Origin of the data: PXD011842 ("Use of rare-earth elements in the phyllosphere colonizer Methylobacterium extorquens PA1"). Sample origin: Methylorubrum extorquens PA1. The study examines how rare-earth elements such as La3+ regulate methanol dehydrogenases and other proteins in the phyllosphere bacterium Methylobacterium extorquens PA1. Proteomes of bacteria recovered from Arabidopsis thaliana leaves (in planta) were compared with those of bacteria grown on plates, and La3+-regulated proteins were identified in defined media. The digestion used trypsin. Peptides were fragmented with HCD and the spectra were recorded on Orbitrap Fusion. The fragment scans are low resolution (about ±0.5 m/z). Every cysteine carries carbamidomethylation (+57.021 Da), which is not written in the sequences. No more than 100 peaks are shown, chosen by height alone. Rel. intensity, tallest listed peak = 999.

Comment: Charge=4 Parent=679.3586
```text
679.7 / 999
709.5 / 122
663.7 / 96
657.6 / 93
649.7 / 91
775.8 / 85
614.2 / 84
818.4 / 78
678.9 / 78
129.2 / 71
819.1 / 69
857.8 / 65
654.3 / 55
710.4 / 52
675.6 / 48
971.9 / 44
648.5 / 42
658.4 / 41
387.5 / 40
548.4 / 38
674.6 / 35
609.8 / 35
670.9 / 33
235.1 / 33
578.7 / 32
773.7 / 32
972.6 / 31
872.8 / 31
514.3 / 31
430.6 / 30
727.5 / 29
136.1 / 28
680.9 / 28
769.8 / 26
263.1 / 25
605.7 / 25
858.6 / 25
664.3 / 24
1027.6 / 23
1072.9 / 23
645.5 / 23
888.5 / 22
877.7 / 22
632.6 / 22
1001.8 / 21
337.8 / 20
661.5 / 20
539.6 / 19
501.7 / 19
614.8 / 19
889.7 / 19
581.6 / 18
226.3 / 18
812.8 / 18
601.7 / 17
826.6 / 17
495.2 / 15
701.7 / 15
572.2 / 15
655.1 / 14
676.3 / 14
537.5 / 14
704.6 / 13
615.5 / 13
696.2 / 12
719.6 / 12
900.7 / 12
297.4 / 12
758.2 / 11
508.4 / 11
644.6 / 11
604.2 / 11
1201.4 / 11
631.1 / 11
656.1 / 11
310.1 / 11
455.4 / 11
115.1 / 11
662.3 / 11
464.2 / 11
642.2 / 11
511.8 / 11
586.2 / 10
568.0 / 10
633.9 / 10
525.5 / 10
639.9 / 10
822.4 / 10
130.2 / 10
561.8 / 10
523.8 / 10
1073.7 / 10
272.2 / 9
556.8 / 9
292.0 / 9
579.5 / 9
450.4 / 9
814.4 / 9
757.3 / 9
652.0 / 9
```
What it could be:
  VYKGAAHPHEAQQPQALDVGSLNRK | 0.99
Elemental formula: C118H188N38O36
Intensity explained: 27%
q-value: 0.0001
From protein: Large ribosomal subunit protein uL13 (rplM, A9W605)
Species: Methylorubrum extorquens
Measured neutral mass: 2713.405 Da
Stretches of unproven order: V1-Y2, G4-H7, P8-H9, E10-Q12, G20-K25
Fragment matches: 129.2 (y1-H2O+), 136.1 (immonium Y), 235.1 (a2+), 263.1 (b2+), 337.8 (y6++), 387.5 (y7++), 548.4 (b15+++), 645.5 (b12++), 649.7 (y12++), 663.7 (y18+++), 674.6 (y6+), 709.5 (b13++), 727.5 (b7+), 758.2 (b14++), 775.8 (y22+++), 818.4 (y23+++), 822.4 (b15++), 857.8 (b16++), 877.7 (y16++), 888.5 (y8+), 971.9 (b18++)